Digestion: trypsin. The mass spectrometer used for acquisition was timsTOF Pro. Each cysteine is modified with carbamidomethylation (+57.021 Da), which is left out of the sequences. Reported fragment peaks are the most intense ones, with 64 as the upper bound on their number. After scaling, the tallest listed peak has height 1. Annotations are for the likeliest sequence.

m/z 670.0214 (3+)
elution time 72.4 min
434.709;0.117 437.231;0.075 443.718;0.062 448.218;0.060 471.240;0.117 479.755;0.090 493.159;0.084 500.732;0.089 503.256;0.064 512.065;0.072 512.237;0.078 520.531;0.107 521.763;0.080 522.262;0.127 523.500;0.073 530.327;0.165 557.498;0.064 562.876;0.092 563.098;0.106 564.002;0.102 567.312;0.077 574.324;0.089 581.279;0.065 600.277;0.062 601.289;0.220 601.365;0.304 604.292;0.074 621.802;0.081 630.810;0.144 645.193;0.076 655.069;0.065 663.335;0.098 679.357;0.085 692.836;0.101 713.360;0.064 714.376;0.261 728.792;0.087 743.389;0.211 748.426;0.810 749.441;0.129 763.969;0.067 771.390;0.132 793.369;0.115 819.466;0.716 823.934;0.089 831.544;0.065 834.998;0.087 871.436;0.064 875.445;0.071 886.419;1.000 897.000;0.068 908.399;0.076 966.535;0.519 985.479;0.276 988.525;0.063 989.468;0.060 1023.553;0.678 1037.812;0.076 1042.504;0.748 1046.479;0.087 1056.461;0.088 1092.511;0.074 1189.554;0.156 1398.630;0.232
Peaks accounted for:
| m/z | ion |
|---|---|
| 886.419 | b9 |
| 748.426 | y7 |
| 1042.504 | b11 |
| 819.466 | y8 |
| 1023.553 | y10 |
| 966.535 | y9 |
| 601.365 | y6 |
| 985.479 | b10 |
| 714.376 | b7 |
| 601.289 | b6 |
| 530.327 | y5 |
| 1189.554 | b12 |
| 630.810 | b13 2+ |
| 771.390 | b8 |
| 434.709 | b9-H2O 2+ |
| 621.802 | b13-H2O 2+ |
| 521.763 | b11 2+ |
| 443.718 | b9 2+ |
Suggested sequence: KNATADIGDVGFAFANVAVK
Reliability: 99%
Other possibilities: none
Molecular formula: C90H142N24O28; Mass error: -0.1 ppm; Matched intensity: 61%; Residues the ladder does not order: K1-D6, N16-K20